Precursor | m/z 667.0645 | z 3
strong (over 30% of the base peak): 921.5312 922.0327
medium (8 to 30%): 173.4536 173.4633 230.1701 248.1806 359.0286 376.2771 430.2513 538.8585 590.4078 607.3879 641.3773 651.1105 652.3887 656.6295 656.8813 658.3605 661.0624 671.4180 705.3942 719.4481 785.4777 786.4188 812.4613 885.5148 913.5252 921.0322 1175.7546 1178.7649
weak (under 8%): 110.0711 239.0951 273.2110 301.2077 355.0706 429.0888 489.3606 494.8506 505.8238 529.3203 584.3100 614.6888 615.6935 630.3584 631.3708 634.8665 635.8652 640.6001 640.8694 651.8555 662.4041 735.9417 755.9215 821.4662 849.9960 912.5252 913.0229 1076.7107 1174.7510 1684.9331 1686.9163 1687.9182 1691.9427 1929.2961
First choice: [TMT6plex]-AEVEQHK[TMT6plex]ETLK[TMT6plex] (99%)
Modifications: a TMT 6/10/11-plex tag on the N-terminus, a TMT 6/10/11-plex tag on K7 and a TMT 6/10/11-plex tag on K11
Theoretical neutral mass: 1998.1718 Da
Precursor error: -0.1 ppm
Explained intensity: 31%
Source protein: Cilia- and flagella-associated protein 58 (CFAP58, Q5T655)
Location: 345-355
Protein's organism: Homo sapiens
Measured neutral mass: 1998.172 Da
Order not shown by the fragments: none
Peak assignments: 230.1701 -> whole tag, 661.0624 -> precursor-H2O^3, 376.2771 -> y1, 658.3605 -> b4, 719.4481 -> y4, 786.4188 -> b5, 607.3879 -> y6^2, 671.4180 -> y7^2, 430.2513 -> b2, 590.4078 -> y3, 785.4777 -> y9^2, 538.8585 -> y5^2, 705.3942 -> b8^2, 812.4613 -> b10^2, 849.9960 -> y10^2, 640.8694 -> b7^2, 529.3203 -> b3, 755.9215 -> b9^2, 110.0711 -> imm. H, 735.9417 -> y8^2, 489.3606 -> y2, 1076.7107 -> y5, 301.2077 -> b1, 273.2110 -> a1

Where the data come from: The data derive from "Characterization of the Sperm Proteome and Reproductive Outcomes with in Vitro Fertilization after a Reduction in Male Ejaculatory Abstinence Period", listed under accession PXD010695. The sample material stems from Homo sapiens. Recorded for this sample: material: sperm from semen; clinical group: normal. The enzyme used for digestion was trypsin. Spectra were acquired by HCD fragmentation; the instrument was Orbitrap Fusion.